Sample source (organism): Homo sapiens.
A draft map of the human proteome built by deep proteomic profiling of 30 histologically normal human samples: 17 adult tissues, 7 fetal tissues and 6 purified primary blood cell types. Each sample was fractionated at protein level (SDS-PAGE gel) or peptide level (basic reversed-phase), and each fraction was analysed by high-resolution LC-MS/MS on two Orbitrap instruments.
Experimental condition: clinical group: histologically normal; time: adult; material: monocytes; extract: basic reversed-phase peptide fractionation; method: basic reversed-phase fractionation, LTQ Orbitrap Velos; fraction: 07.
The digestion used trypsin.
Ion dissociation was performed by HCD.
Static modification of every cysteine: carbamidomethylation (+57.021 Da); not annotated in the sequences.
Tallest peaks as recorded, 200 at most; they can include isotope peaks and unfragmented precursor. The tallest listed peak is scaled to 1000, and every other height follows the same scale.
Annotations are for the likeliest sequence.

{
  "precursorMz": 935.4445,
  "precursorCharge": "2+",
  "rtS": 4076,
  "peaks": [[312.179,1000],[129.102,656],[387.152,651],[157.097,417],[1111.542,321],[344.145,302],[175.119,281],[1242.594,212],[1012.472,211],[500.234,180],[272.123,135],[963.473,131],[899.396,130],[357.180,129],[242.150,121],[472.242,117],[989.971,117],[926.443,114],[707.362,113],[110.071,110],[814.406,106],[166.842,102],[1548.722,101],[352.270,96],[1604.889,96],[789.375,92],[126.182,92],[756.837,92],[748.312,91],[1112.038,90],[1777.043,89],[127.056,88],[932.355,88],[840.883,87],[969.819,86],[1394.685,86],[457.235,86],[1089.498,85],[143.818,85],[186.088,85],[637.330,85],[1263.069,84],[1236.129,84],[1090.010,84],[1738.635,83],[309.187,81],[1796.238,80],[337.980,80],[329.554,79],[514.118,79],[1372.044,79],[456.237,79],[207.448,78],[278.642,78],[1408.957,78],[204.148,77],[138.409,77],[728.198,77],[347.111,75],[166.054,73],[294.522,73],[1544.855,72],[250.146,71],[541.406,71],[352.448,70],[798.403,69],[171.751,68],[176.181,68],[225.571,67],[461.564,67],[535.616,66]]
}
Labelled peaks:
110.071  imm(H)
129.102  a(1)
157.097  b(1)
175.119  y(1)
242.150  internal LQ
272.123  b(2)
312.179  y(2)
344.145  internal DDL
387.152  b(3)
472.242  a(4)
500.234  b(4)
899.396  y(7)
926.443  prec-H2O++
1012.472  y(8)
1111.542  y(9)
1242.594  y(10)
Putative IDs:
* [+43.0058]-IDDLQMVLNQTEDHR | almost certain
Mods: carbamylation on the N-terminus
Error: +3.1 ppm
Explained intensity: 52%
Protein match: V-type proton ATPase 116 kDa subunit a 1 (ATP6V0A1, Q93050)